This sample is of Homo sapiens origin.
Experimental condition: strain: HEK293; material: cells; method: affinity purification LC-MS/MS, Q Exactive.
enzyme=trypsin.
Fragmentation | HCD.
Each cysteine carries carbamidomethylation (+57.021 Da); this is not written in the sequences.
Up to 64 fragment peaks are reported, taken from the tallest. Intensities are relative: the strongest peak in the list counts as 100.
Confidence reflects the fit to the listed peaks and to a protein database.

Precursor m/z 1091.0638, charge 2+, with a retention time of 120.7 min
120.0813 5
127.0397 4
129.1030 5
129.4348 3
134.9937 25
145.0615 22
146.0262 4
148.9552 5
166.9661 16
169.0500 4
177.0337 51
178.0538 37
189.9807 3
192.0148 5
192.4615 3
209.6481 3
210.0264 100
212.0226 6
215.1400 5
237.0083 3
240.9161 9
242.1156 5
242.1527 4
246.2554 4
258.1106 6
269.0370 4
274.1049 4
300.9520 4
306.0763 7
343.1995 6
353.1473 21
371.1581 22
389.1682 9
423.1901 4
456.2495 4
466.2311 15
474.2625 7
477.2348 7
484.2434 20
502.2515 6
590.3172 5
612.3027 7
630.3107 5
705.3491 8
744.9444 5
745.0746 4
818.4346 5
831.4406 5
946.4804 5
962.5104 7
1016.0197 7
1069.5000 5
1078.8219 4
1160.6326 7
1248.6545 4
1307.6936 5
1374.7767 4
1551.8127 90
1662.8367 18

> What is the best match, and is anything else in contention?
ESATLQPFFTLQLDIQSDK, 0.99

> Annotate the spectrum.
1551.8127 [y13] | 371.1581 [b4-H2O] | 484.2434 [b5-H2O] | 1662.8367 [y14-NH3] | 389.1682 [b4] | 705.3491 [y6] | 612.3027 [b6-H2O] | 477.2348 [y4] | 1160.6326 [y10] | 502.2515 [b5] | 343.1995 [internal-TLQ] | 129.1030 [y1-H2O] | 946.4804 [y8] | 818.4346 [y7] | 1307.6936 [y11] | 590.3172 [y5] | 831.4406 [y14-H2O++] | 630.3107 [b6] | 120.0813 [imm(F)]

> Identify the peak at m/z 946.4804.
The ion y8 accounts for m/z 946.4804: the last 8 residues (QLDIQSDK), charge 1+.

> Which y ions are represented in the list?
y4, y5, y6, y7, y8, y10, y11 and y13.

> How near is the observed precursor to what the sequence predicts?
The calculated m/z comes out at 1091.0573, for an error of +5.9 ppm.